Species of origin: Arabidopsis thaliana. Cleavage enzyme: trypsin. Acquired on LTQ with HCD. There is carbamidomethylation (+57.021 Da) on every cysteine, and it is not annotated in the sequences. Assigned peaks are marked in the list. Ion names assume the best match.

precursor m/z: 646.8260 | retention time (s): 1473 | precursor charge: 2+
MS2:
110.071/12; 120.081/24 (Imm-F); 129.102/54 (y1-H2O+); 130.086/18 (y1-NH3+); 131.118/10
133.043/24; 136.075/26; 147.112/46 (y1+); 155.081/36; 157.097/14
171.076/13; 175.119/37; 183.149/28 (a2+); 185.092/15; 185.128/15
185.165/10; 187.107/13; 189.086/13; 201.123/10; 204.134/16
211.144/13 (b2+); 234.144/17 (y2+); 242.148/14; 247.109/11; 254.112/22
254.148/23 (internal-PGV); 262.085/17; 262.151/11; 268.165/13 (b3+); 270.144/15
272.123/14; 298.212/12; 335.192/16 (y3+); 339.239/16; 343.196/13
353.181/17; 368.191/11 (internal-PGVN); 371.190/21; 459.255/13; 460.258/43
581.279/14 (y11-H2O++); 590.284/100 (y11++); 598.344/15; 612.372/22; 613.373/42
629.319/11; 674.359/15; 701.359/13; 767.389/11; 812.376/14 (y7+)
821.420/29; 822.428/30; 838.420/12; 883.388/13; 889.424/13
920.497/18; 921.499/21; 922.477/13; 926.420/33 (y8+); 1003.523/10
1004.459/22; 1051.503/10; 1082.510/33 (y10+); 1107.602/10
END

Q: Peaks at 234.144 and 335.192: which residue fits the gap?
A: The separation is 101.048, consistent with threonine (T) at residue mass 101.048.

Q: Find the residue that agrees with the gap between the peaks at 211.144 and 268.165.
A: It works out to 57.021, which fits glycine (G) (residue mass 57.021).

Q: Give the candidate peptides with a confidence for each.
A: LPGVNSFQDTSK (0.99)

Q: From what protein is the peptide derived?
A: Acyl-coenzyme A oxidase 4, peroxisomal (ACX4, Q96329), residues 271 to 282 (not unique: other genes encoding it, 3).

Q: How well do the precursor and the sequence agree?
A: The theoretical value, m/z 646.8277, yields a relative error of -2.6 ppm.

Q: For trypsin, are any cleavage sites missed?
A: No site was missed.

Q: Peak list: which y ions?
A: y1, y2, y3, y7, y8, y10 and y11.